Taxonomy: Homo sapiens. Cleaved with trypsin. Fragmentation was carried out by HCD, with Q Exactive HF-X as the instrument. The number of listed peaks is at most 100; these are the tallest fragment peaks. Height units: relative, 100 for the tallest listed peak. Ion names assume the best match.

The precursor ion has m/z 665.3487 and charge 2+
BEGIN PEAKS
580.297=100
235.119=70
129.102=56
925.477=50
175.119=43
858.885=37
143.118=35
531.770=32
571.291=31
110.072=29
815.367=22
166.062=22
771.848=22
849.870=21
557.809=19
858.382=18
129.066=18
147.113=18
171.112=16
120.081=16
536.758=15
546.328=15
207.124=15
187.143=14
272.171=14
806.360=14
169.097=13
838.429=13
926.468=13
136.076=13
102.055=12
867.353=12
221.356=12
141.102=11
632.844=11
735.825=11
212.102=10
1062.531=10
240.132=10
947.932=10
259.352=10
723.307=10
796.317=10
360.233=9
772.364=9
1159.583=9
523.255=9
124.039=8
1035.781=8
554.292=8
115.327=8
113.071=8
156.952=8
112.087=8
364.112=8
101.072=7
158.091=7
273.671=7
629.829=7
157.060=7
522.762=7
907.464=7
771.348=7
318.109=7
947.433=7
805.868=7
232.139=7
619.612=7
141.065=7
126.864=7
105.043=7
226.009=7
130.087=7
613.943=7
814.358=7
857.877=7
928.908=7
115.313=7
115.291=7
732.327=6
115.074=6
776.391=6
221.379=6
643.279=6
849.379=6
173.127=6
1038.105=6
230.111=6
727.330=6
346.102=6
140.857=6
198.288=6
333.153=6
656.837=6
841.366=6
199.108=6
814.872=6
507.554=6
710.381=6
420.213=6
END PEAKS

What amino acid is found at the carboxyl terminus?
R (arginine).

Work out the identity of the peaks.
imm. Q = 101.072 | imm. H = 110.072 | imm. R-NH3 = 112.087 | imm. F = 120.081 | a2 = 143.118 | y1-NH3 = 158.091 | b2 = 171.112 | y1 = 175.119 | y9-H2O++ = 522.762 | y9-NH3++ = 523.255 | y9++ = 531.770 | y10-H2O++ = 571.291 | y10++ = 580.297 | prec-NH3++ = 656.837 | y6 = 710.381 | y8-H2O = 907.464 | y8 = 925.477 | y9 = 1062.531 | y10 = 1159.583

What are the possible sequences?
1. GIPHSQTFSSIR (near certain)

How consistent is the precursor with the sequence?
m/z (calc) = 665.3491; error = -0.6 ppm.

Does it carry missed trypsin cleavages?
There are none.